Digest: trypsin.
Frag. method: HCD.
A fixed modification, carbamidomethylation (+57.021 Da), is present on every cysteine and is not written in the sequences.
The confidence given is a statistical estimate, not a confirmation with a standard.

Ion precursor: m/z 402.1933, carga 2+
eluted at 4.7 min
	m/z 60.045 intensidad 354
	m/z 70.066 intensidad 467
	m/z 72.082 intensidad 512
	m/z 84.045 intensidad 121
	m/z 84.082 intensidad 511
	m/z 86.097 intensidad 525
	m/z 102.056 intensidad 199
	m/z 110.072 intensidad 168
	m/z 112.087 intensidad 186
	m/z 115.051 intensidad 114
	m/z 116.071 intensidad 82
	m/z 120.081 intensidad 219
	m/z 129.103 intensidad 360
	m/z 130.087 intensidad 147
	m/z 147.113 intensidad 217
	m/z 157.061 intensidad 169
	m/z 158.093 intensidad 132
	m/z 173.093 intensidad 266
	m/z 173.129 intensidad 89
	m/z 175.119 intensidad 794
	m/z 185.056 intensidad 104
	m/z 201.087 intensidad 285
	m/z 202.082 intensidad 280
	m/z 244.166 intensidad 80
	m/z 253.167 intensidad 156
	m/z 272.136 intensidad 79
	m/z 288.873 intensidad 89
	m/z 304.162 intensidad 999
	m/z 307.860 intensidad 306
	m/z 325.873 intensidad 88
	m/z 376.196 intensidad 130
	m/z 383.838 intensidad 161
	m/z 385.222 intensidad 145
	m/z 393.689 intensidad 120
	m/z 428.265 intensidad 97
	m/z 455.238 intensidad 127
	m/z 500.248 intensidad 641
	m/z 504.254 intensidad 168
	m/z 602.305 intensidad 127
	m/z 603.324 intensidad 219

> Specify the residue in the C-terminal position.
Lysine, K.

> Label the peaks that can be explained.
y1 147.113; y4 455.238; y5 602.305; b2 202.082; y1-H2O 129.103; y1-NH3 130.087; b2-NH3 185.056; a1 60.045; imm K-NH3 84.082; imm H 110.072; imm F 120.081

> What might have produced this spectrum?
SNFGNHK
Assignment confidence: 90%
Close rivals: none found